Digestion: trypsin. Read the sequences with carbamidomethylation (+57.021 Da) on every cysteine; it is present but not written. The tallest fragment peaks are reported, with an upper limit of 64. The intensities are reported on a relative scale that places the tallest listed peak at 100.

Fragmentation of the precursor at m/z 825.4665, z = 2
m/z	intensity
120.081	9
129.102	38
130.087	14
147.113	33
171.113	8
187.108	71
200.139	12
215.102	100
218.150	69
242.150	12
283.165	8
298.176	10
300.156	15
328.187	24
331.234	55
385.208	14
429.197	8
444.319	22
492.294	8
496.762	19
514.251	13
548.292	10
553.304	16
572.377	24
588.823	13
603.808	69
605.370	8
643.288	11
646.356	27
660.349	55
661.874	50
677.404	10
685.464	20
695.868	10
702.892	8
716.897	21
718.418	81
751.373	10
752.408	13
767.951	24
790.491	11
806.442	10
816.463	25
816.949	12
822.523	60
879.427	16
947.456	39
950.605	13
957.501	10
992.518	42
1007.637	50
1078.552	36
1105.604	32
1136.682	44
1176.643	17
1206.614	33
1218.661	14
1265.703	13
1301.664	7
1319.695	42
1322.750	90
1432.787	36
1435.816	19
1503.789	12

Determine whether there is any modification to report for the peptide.
No.

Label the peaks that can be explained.
215.102: b2 | 1322.750: y12 | 718.418: y13++ | 187.108: a2 | 603.808: b11++ | 218.150: y2 | 822.523: y7 | 331.234: y3 | 660.349: b12++ | 661.874: y12++ | 1007.637: y9 | 1136.682: y10 | 1319.695: b12 | 947.456: b9-H2O | 129.102: y1-H2O | 1432.787: b13 | 1078.552: b10 | 147.113: y1 | 1206.614: b11 | 816.463: precursor-H2O++ | 328.187: b3 | 767.951: y14++ | 572.377: y5 | 444.319: y4 | 716.897: b13++ | 685.464: y6 | 1435.816: y13 | 300.156: int(LGE) | 385.208: b4 | 130.087: y1-NH3 | 514.251: b5 | 950.605: y8 | 752.408: b14++ | 200.139: y2-H2O | 242.150: int(IQ) | 816.949: precursor-NH3++ | 643.288: b6 | 429.197: int(LGEE) | 492.294: int(HIQI) | 171.113: int(LG)

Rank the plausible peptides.
DVLGEEGKHIQIIAK (firm)

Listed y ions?
y1, y2, y3, y4, y5, y6, y7, y8, y9, y10, y12, y13 and y14.

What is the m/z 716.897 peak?
m/z 716.897 corresponds to b13++, i.e. the first 13 residues (DVLGEEGKHIQII), charge 2+.

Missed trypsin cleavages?
n = 1; after K8.